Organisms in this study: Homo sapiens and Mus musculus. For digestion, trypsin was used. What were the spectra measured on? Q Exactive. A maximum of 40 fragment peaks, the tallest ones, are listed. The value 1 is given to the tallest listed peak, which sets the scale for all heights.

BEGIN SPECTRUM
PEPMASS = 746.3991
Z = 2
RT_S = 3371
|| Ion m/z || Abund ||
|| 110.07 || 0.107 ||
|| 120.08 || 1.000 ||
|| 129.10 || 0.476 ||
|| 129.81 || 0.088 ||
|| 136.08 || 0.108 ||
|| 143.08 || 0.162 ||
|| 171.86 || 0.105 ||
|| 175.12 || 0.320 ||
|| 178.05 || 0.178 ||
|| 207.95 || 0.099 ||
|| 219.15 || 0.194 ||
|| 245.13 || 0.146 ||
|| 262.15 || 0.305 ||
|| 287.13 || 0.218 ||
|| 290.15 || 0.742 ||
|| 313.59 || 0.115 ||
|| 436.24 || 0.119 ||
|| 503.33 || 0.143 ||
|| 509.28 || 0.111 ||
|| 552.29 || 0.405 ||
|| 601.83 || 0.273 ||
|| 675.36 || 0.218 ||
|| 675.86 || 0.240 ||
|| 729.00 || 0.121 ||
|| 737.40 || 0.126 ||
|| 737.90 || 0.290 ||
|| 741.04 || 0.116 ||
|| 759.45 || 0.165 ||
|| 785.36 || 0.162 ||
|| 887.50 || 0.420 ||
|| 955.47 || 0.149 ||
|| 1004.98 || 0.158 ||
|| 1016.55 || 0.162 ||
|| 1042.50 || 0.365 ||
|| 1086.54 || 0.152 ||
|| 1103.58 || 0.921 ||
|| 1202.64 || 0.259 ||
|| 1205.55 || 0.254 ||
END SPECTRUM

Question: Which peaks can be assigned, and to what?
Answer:
m/z 175.12: y1
m/z 262.15: y2
m/z 503.33: y4
m/z 759.45: y6
m/z 887.50: y7
m/z 1016.55: y8
m/z 1103.58: y9
m/z 552.29: y9^2
m/z 1202.64: y10
m/z 601.83: y10^2
m/z 675.36: y11^2
m/z 143.08: b2
m/z 290.15: b3
m/z 737.40: precursor-H2O^2
m/z 120.08: immonium F
m/z 675.86: y11^2 M+1

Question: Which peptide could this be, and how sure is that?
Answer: AAFVSEQQQKLSR [firm]